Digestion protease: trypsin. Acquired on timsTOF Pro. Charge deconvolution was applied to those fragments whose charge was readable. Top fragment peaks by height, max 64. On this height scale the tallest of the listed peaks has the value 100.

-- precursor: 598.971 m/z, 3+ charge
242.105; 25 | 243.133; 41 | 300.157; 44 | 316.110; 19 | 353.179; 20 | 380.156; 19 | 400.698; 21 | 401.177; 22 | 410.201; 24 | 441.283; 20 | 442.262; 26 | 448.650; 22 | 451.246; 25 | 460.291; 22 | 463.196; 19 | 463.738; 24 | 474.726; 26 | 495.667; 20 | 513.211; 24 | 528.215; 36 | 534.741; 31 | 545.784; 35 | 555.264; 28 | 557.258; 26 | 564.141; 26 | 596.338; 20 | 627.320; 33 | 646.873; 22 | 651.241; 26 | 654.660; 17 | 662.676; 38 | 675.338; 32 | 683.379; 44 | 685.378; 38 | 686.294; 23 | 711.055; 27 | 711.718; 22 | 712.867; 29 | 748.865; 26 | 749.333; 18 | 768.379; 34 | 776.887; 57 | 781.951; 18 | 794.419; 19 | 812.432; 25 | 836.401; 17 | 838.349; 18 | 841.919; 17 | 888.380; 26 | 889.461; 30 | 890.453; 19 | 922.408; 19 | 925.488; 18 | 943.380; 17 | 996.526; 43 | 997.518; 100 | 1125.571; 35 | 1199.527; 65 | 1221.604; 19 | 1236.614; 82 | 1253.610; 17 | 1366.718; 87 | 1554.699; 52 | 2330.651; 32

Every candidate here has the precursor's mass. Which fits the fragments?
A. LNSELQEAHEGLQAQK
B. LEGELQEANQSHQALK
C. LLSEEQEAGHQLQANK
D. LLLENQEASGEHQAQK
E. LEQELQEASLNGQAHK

Candidate B, LEGELQEANQSHQALK. Counting the matched b and y ions gives 0 for A, 10 for B, 0 for C, 0 for D and 4 for E.

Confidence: 99%
Peaks accounted for: 243.133 -> b2+, 300.157 -> b3+, 401.177 -> ANQS internal, 441.283 -> y4-H2O+, 442.262 -> y4-NH3+, 627.320 -> y11++, 675.338 -> y12-NH3++, 683.379 -> y6+, 768.379 -> y14-NH3++, 776.887 -> y14++, 794.419 -> y7-NH3+, 925.488 -> y8+, 996.526 -> y9+, 1125.571 -> y10+, 1236.614 -> y11-NH3+, 1253.610 -> y11+, 1366.718 -> y12+